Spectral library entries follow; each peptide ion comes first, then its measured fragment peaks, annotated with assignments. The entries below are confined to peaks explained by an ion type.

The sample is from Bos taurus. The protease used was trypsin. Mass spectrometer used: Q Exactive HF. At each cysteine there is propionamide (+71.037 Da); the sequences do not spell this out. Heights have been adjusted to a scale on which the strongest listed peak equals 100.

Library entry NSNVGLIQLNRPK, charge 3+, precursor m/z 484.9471
  m/z: 101.071 abundance: 37 annotation: Imm-Q
  m/z: 129.102 abundance: 48 annotation: y1-H2O
  m/z: 174.087 abundance: 58 annotation: a2
  m/z: 186.124 abundance: 35 annotation: int(NV-CO)
  m/z: 202.082 abundance: 100 annotation: b2
  m/z: 214.119 abundance: 20 annotation: int(NV)
  m/z: 244.165 abundance: 37 annotation: y2
  m/z: 271.141 abundance: 24 annotation: int(NVG)
  m/z: 299.098 abundance: 22 annotation: b3-NH3
  m/z: 316.124 abundance: 18 annotation: b3
  m/z: 369.717 abundance: 21 annotation: y6-NH3++
  m/z: 434.771 abundance: 26 annotation: y7++
  m/z: 514.309 abundance: 65 annotation: y4
  m/z: 519.823 abundance: 73 annotation: y9++
  m/z: 520.319 abundance: 78 annotation: y9++ isotope
  m/z: 626.373 abundance: 24 annotation: y11++
  m/z: 627.391 abundance: 100 annotation: y5
  m/z: 738.425 abundance: 34 annotation: y6-NH3
  m/z: 755.446 abundance: 69 annotation: y6
  m/z: 868.537 abundance: 40 annotation: y7
  m/z: 1038.637 abundance: 30 annotation: y9
Probability correct: 99%

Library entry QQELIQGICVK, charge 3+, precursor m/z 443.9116
  m/z: 101.071 abundance: 74 annotation: a1
  m/z: 102.055 abundance: 44 annotation: Imm-E
  m/z: 129.102 abundance: 100 annotation: y1-H2O
  m/z: 130.086 abundance: 38 annotation: y1-NH3
  m/z: 147.113 abundance: 80 annotation: y1
  m/z: 240.098 abundance: 41 annotation: b2-NH3
  m/z: 345.158 abundance: 20 annotation: int(GIC)
  m/z: 369.139 abundance: 70 annotation: b3-NH3
  m/z: 386.167 abundance: 44 annotation: b3
  m/z: 420.228 abundance: 57 annotation: y3
  m/z: 481.239 abundance: 50 annotation: b4-H2O
  m/z: 499.250 abundance: 54 annotation: b4
  m/z: 590.339 abundance: 82 annotation: y5
  m/z: 701.366 abundance: 63 annotation: y6-NH3
  m/z: 718.392 abundance: 23 annotation: y6
Probability correct: 99%

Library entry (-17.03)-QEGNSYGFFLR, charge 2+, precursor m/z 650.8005
  m/z: 101.071 abundance: 4 annotation: Imm-Q
  m/z: 102.055 abundance: 4 annotation: Imm-E
  m/z: 120.081 abundance: 18 annotation: Imm-F
  m/z: 136.076 abundance: 10 annotation: Imm-Y
  m/z: 172.071 abundance: 15 annotation: int(GN)
  m/z: 175.119 abundance: 28 annotation: y1
  m/z: 213.086 abundance: 5 annotation: a2
  m/z: 241.081 abundance: 16 annotation: b2
  m/z: 259.103 abundance: 5 annotation: int(GNS)
  m/z: 261.160 abundance: 4 annotation: int(FL)
  m/z: 271.175 abundance: 4 annotation: y2-NH3
  m/z: 288.203 abundance: 15 annotation: y2
  m/z: 384.150 abundance: 7 annotation: a4
  m/z: 394.135 abundance: 8 annotation: b4-H2O
  m/z: 412.145 abundance: 13 annotation: b4
  m/z: 418.243 abundance: 7 annotation: y3-NH3
  m/z: 435.270 abundance: 34 annotation: y3
  m/z: 481.166 abundance: 26 annotation: b5-H2O
  m/z: 499.178 abundance: 22 annotation: b5
  m/z: 582.336 abundance: 19 annotation: y4
  m/z: 639.360 abundance: 100 annotation: y5
  m/z: 802.423 abundance: 40 annotation: y6
  m/z: 871.438 abundance: 6 annotation: y7-H2O
  m/z: 889.454 abundance: 29 annotation: y7
Probability correct: 99%